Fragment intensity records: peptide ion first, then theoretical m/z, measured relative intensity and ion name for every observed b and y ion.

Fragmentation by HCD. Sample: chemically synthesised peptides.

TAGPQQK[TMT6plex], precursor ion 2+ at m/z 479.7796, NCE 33
173.092 / 2100 <b2>,
365.226 / 8901 <y4 2+>,
376.276 / 10000 <y1>,
393.737 / 3201 <y5 2+>,
504.334 / 9600 <y2>,
632.393 / 3799 <y3>,
729.446 / 900 <y4>,
786.467 / 2700 <y5>

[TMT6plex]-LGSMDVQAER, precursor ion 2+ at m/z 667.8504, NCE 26
175.119 / 5898 <y1>,
304.162 / 300 <y2>,
343.254 / 2900 <b1>,
375.199 / 400 <y3>,
400.276 / 700 <b2>,
468.216 / 200 <y8 2+>,
487.308 / 500 <b3>,
503.257 / 300 <y4>,
602.326 / 9102 <y5>,
618.348 / 700 <b4>,
717.353 / 400 <y6>,
733.375 / 10000 <b5>,
832.444 / 1700 <b6>,
848.393 / 400 <y7>,
935.425 / 600 <y8>,
960.502 / 1899 <b7>,
992.447 / 3601 <y9>,
1031.539 / 1100 <b8>,
1160.582 / 4199 <b9>

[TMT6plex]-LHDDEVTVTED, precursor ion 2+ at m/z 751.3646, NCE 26
263.087 / 2307 <y2>,
364.135 / 7690 <y3>,
420.208 / 3845 <b5 2+>,
463.203 / 1538 <y4>,
469.743 / 4614 <b6 2+>,
520.267 / 10000 <b7 2+>,
564.251 / 1538 <y5>,
569.801 / 3076 <b8 2+>,
595.340 / 769 <b3>,
620.325 / 4614 <b9 2+>,
684.846 / 1538 <b10 2+>,
710.367 / 769 <b4>,
839.410 / 2307 <b5>,
938.478 / 4614 <b6>,
1039.526 / 2307 <b7>,
1138.594 / 3076 <b8>

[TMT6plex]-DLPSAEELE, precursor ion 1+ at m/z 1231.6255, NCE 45
148.060 / 100 <y1>,
345.197 / 10000 <b1>,
458.281 / 1200 <b2>,
555.334 / 300 <b3>,
642.366 / 300 <b4>,
713.403 / 100 <b5>

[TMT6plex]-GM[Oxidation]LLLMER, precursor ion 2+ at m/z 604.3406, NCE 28
175.119 / 10000 <y1>,
287.192 / 1200 <b1>,
304.162 / 700 <y2>,
434.227 / 600 <b2>,
435.202 / 500 <y3>,
547.311 / 1100 <b3>,
548.286 / 1000 <y4>,
660.395 / 2300 <b4>,
661.370 / 1400 <y5>,
773.479 / 2500 <b5>,
774.454 / 2300 <y6>,
904.520 / 1100 <b6>,
1033.562 / 1400 <b7>

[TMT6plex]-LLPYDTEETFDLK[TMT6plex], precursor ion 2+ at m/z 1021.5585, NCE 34
343.254 / 8101 <b1>,
376.276 / 2200 <y1>,
456.338 / 10000 <b2>,
489.360 / 5698 <y2>,
553.391 / 200 <b3>,
604.387 / 900 <y3>,
716.454 / 300 <b4>,
751.455 / 500 <y4>,
793.893 / 300 <y11 2+>,
831.481 / 1801 <b5>,
850.435 / 300 <y12 2+>,
852.503 / 700 <y5>,
932.529 / 100 <b6>,
981.545 / 500 <y6>,
1061.572 / 200 <b7>,
1110.588 / 200 <y7>,
1190.614 / 200 <b8>,
1211.636 / 800 <y8>,
1326.663 / 200 <y9>,
1553.757 / 200 <b11>,
1586.779 / 700 <y11>

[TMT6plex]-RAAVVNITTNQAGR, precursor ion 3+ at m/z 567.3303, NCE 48
175.119 / 3701 <y1>,
193.639 / 2000 <b1 2+>,
229.158 / 1200 <b2 2+>,
232.140 / 1600 <y2>,
264.676 / 3899 <b3 2+>,
303.178 / 2200 <y3>,
314.211 / 3301 <b4 2+>,
363.745 / 3999 <b5 2+>,
386.271 / 1700 <b1>,
420.766 / 10000 <b6 2+>,
431.236 / 1400 <y4>,
457.308 / 700 <b2>,
477.308 / 1000 <b7 2+>,
528.346 / 3101 <b3>,
545.279 / 2800 <y5>,
627.414 / 4299 <b4>,
646.327 / 4399 <y6>,
726.482 / 1899 <b5>,
747.374 / 5298 <y7>,
840.525 / 5000 <b6>,
860.458 / 1000 <y8>,
974.501 / 1100 <y9>

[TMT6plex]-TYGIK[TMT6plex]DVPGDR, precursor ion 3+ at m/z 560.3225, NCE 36
175.119 / 3999 <y1>,
331.218 / 800 <b1>,
347.167 / 100 <y3>,
444.220 / 1500 <y4>,
494.281 / 300 <b2>,
508.290 / 300 <y7 2+>,
511.326 / 500 <b5 2+>,
543.289 / 5298 <y5>,
551.303 / 1100 <b3>,
568.839 / 10000 <b6 2+>,
593.343 / 500 <y9 2+>,
618.374 / 1899 <b7 2+>,
658.315 / 400 <y6>,
664.387 / 600 <b4>,
674.875 / 1200 <y10 2+>,
695.411 / 400 <b9 2+>,
752.924 / 3799 <b10 2+>,
1015.573 / 100 <y7>

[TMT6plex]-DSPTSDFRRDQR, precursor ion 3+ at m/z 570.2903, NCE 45
175.119 / 3501 <y1>,
303.178 / 10000 <y2>,
345.197 / 4099 <b1>,
418.204 / 1000 <y3>,
432.229 / 5000 <b2>,
439.241 / 1200 <y6 2+>,
540.271 / 300 <y8 2+>,
630.330 / 800 <b4>,
646.333 / 300 <b9 2+>,
682.837 / 200 <y11 2+>,
703.847 / 200 <b10 2+>,
717.362 / 500 <b5>,
832.389 / 3000 <b6>

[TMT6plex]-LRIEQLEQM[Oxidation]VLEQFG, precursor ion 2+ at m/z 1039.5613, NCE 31
223.108 / 1899 <y2>,
343.254 / 400 <b1>,
351.166 / 1100 <y3>,
480.209 / 500 <y4>,
499.355 / 500 <b2>,
556.337 / 600 <b7 2+>,
593.293 / 500 <y5>,
620.367 / 2400 <b8 2+>,
693.884 / 8398 <b9 2+>,
741.482 / 1400 <b4>,
743.418 / 9199 <b10 2+>,
799.961 / 6602 <b11 2+>,
864.482 / 10000 <b12 2+>,
869.541 / 900 <b5>,
928.511 / 7598 <b13 2+>,
982.625 / 1300 <b6>,
1002.045 / 1700 <b14 2+>,
1111.667 / 2100 <b7>,
1239.726 / 1400 <b8>,
1386.761 / 700 <b9>,
1485.830 / 700 <b10>,
1598.914 / 500 <b11>,
1727.956 / 700 <b12>

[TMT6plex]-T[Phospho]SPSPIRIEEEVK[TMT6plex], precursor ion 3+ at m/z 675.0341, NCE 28
376.276 / 2600 <y1>,
411.184 / 5498 <b1>,
475.344 / 1801 <y2>,
498.216 / 1700 <b2>,
524.773 / 1899 <b7 2+>,
566.332 / 700 <y7 2+>,
581.315 / 900 <b8 2+>,
595.269 / 400 <b3>,
604.387 / 1600 <y3>,
645.836 / 3000 <b9 2+>,
671.401 / 2300 <y9 2+>,
682.301 / 900 <b4>,
710.358 / 800 <b10 2+>,
714.917 / 900 <y10 2+>,
733.429 / 1700 <y4>,
763.443 / 6499 <y11 2+>,
774.879 / 1100 <b11 2+>,
806.959 / 10000 <y12 2+>,
824.413 / 600 <b12 2+>,
862.472 / 900 <y5>,
892.438 / 300 <b6>,
975.556 / 900 <y6>

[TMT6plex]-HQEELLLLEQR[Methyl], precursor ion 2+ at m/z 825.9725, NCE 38
189.135 / 6899 <y1>,
317.193 / 10000 <y2>,
367.229 / 7700 <b1>,
433.732 / 5498 <b5 2+>,
446.236 / 800 <y3>,
490.274 / 2300 <b6 2+>,
495.288 / 3000 <b2>,
546.816 / 600 <b7 2+>,
559.320 / 1100 <y4>,
624.330 / 1899 <b3>,
672.404 / 1000 <y5>,
753.373 / 3899 <b4>,
785.488 / 900 <y6>,
866.457 / 3799 <b5>,
898.572 / 1200 <y7>,
979.541 / 4099 <b6>,
1027.615 / 1100 <y8>,
1092.625 / 2200 <b7>,
1156.657 / 1300 <y9>,
1205.709 / 700 <b8>,
1284.716 / 1899 <y10>,
1334.752 / 600 <b9>,
1462.810 / 300 <b10>

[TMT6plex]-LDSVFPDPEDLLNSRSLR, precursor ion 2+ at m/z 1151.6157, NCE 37
175.119 / 900 <y1>,
288.203 / 200 <y2>,
343.254 / 1200 <b1>,
375.235 / 600 <y3>,
458.281 / 4399 <b2>,
531.336 / 200 <y4>,
537.307 / 200 <y9 2+>,
545.313 / 3501 <b3>,
618.368 / 300 <y5>,
644.382 / 4500 <b4>,
650.354 / 4399 <y11 2+>,
732.411 / 200 <y6>,
756.394 / 200 <y13 2+>,
791.450 / 4299 <b5>,
829.928 / 200 <y14 2+>,
845.495 / 200 <y7>,
888.503 / 200 <b6>,
922.979 / 1300 <y16 2+>,
958.579 / 2300 <y8>,
1003.530 / 10000 <b7>,
1064.560 / 200 <b17 2+>,
1073.606 / 1200 <y9>,
1229.625 / 200 <b9>,
1299.702 / 5601 <y11>,
1344.652 / 800 <b10>,
1457.736 / 100 <b11>,
1511.781 / 300 <y13>

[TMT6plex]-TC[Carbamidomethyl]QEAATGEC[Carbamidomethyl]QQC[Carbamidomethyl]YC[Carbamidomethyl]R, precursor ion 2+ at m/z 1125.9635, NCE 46
175.119 / 4399 <y1>,
331.218 / 7202 <b1>,
335.150 / 1300 <y2>,
491.249 / 5601 <b2>,
498.213 / 1100 <y3>,
619.307 / 5601 <b3>,
658.244 / 1000 <y4>,
748.350 / 10000 <b4>,
786.302 / 500 <y5>,
819.387 / 5298 <b5>,
890.424 / 2400 <b6>,
914.361 / 300 <y6>,
991.472 / 1000 <b7>,
1048.493 / 600 <b8>,
1074.391 / 400 <y7>,
1177.536 / 500 <b9>,
1260.455 / 300 <y9>